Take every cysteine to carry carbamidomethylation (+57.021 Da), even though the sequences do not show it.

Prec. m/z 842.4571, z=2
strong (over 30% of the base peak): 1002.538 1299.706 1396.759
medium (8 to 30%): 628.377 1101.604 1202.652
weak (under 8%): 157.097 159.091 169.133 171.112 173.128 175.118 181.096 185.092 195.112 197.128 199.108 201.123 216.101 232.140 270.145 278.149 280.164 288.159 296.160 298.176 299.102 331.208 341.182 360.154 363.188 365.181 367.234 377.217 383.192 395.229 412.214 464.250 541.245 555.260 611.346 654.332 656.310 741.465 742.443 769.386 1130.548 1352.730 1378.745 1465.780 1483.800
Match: TVSPPTVCTIPTVVGR
Assignment confidence: 99%
Modifications: only the fixed ones | Molecular formula: C73H126N20O23S | Theoretical neutral mass: 1682.9025 Da | Error: -1.7 ppm | Cleavages seen: 11 of 15 | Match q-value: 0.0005 | Observed mass: 1682.900 Da | Stretches of unproven order: T1-V2, C8-T9, P11-V13
Assignments: 1396.759 -> y13, 1299.706 -> y12, 1002.538 -> y9, 628.377 -> y6, 1101.604 -> y10, 1202.652 -> y11, 173.128 -> a2, 157.097 -> int VG, 201.123 -> b2, 1378.745 -> y13-H2O, 185.092 -> int SP, 741.465 -> y7, 395.229 -> int PPTV, 296.160 -> int PPT, 464.250 -> b5-H2O, 1483.800 -> y14, 232.140 -> y2, 280.164 -> int PTV-H2O, 199.108 -> int PT, 175.118 -> y1, 331.208 -> y3, 611.346 -> y6-NH3, 181.096 -> int PT-H2O, 278.149 -> int PPT-H2O, 383.192 -> int SPPT, 298.176 -> int PTV, 270.145 -> b3-H2O, 555.260 -> int PPTVC, 656.310 -> int PPTVCT, 195.112 -> int PP, 1465.780 -> y14-H2O, 171.112 -> int PT-CO

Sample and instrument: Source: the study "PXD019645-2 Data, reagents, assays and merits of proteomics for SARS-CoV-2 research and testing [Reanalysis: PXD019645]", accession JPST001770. The proteins were cleaved with trypsin. Instrument for these spectra: Orbitrap Fusion Lumos.